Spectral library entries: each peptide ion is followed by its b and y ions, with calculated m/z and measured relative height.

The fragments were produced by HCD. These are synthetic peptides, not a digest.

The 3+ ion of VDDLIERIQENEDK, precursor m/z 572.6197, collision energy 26
147.113  3 y1, 215.103  18 b2, 262.140  4 y2, 330.130  16 b3, 443.214  5 b4, 505.225  2 y4
516.259  5 y8²⁺, 556.298  1 b5, 580.781  28 y9²⁺, 634.268  2 y5, 637.323  57 y10²⁺, 693.865  26 y11²⁺
751.378  97 y12²⁺, 762.326  1 y6, 808.892  100 y13²⁺, 841.441  1 b7, 1031.512  1 y8

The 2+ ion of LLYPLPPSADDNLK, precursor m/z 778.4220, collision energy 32
147.113  2 y1, 227.175  30 b2, 260.197  1 y2, 390.239  4 b3, 430.211  9 y8²⁺, 478.738  93 y9²⁺
487.292  4 b4, 489.267  4 y4, 535.280  1 y10²⁺, 583.806  1 y11²⁺, 600.376  1 b5, 604.294  2 y5
665.338  4 y12²⁺, 675.331  3 y6, 721.880  1 y13²⁺, 762.363  6 y7, 859.416  23 y8, 956.468  100 y9
1069.552  7 y10, 1166.605  25 y11, 1329.668  3 y12

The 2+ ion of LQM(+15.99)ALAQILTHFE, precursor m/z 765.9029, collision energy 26
148.060  1 y1, 242.150  88 b2, 295.129  10 y2, 389.185  37 b3, 432.188  30 y3, 460.222  46 b4
533.235  39 y4, 573.307  30 b5, 618.842  10 b11²⁺, 644.344  21 b6, 645.332  26 y11²⁺, 646.320  47 y5
692.376  3 b12²⁺, 709.361  17 y12²⁺, 759.404  33 y6, 772.402  13 b7, 885.486  15 b8, 887.462  36 y7
958.499  100 y8, 998.570  6 b9, 1071.583  46 y9, 1099.618  3 b10, 1142.620  51 y10, 1236.677  1 b11
1289.656  75 y11

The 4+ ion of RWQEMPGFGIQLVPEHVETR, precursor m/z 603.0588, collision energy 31
175.119  3 y1, 276.167  12 y2, 300.648  3 b4²⁺, 321.172  9 y5²⁺, 343.188  3 b2, 385.693  1 y6²⁺
405.209  6 y3, 414.695  1 b6²⁺, 434.220  54 y7²⁺, 471.246  7 b3, 483.754  13 y8²⁺, 504.278  7 y4
508.944  1 y13³⁺, 516.740  1 b8²⁺, 540.296  4 y9²⁺, 545.250  3 b9²⁺, 560.302  13 y15³⁺, 600.289  66 b4
604.325  7 y10²⁺, 641.337  12 y5, 660.867  1 y11²⁺, 689.378  5 y12²⁺, 731.329  50 b5, 762.912  2 y13²⁺
770.379  4 y6, 791.423  3 y14²⁺, 839.949  17 y15²⁺, 867.432  100 y7, 885.404  22 b7, 966.500  15 y8
1032.472  7 b8, 1079.584  8 y9, 1089.493  24 b9, 1202.578  3 b10, 1207.643  6 y10

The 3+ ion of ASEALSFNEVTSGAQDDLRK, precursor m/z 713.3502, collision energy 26
147.113  1 y1, 159.076  11 b2, 288.119  18 b3, 303.214  1 y2, 359.156  20 b4, 416.298  3 y3
451.738  1 y8²⁺, 472.240  7 b5, 495.254  1 y9²⁺, 531.325  2 y4, 545.778  3 y10²⁺, 559.272  2 b6
595.312  3 y11²⁺, 646.352  2 y5, 659.833  5 y12²⁺, 716.855  17 y13²⁺, 774.410  3 y6, 790.389  26 y14²⁺
833.905  100 y15²⁺, 845.448  1 y7, 890.447  52 y16²⁺, 902.469  4 y8, 925.966  37 y17²⁺, 989.501  5 y9
990.487  19 y18²⁺, 1034.003  2 y19²⁺, 1090.549  9 y10, 1189.617  3 y11